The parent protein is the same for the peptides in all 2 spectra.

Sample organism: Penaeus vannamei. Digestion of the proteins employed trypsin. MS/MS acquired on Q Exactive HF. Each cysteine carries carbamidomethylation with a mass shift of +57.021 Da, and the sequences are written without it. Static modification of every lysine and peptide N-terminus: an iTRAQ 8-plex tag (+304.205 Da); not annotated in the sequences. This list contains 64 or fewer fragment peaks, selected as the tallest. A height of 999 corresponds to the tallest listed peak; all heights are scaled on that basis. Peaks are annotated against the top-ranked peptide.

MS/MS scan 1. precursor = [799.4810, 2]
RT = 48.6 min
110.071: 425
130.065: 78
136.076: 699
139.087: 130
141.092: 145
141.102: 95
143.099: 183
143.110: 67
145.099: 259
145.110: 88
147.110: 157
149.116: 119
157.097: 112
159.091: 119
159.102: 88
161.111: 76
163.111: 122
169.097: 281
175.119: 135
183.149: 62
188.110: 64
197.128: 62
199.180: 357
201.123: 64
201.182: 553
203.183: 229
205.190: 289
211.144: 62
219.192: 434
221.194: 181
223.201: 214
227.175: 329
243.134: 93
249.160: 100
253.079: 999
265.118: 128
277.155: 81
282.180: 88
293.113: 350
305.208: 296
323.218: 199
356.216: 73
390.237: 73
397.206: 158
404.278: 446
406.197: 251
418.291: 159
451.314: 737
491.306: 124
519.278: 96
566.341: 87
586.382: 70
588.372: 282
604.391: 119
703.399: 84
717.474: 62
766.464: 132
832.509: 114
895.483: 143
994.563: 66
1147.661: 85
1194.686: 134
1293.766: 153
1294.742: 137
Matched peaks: y1 +K (451.31) | y2 +D (566.34) | y4 +SL (766.46) | y6 +LD (994.56) | y8 +SI (1194.69) | b1 +V (404.28) | b2 +S (491.31) | b3 +I (604.39) | b4 +L (717.47) | b5 +D (832.51) | b8 +SLD (1147.66) | b3-18 (586.38) | cleaved tag (305.21)
Candidate sequences:
#1 VSILDSLDK: high

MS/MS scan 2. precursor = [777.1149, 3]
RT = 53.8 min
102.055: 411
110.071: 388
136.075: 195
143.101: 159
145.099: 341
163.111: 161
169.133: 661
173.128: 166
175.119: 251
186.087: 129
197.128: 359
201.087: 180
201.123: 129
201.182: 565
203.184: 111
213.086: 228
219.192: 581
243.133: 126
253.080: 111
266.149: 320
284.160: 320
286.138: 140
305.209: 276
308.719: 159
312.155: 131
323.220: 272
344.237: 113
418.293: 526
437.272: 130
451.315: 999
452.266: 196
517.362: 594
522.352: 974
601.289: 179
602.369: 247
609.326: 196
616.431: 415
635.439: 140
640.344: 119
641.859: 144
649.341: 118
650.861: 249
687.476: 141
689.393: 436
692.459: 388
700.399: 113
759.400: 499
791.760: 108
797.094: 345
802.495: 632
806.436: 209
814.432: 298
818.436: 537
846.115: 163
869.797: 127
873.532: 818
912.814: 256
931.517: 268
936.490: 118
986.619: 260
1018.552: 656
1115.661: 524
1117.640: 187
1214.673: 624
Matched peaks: y1 +R (175.12) | y6 (602.37) | y7 +S (689.39) | y8 +E (818.44) | y9 +I (931.52) | y10 +S (1018.55) | y12 +PV (1214.67) | b1 +L (418.29) | b2 +V (517.36) | b3 +V (616.43) | b4 +A (687.48) | b5 +D (802.50) | b6 +A (873.53) | b7 +L (986.62) | b8 +E (1115.66) | int PVS-18 (266.15) | int PVS (284.16) | int VAD (286.14) | imm(E) (102.06)
Candidate sequences:
#1 LVVADALEPVSIESGATVVR: high

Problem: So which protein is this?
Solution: Putative cAMP-dependent protein kinase type I regulatory subunit isoform X2 (C7M84_011739, A0A423T0U4).

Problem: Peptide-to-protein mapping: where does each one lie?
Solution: VSILDSLDK (71-79), LVVADALEPVSIESGATVVR (83-102).

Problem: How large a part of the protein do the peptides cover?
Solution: 29 of 199 residues; coverage 15%.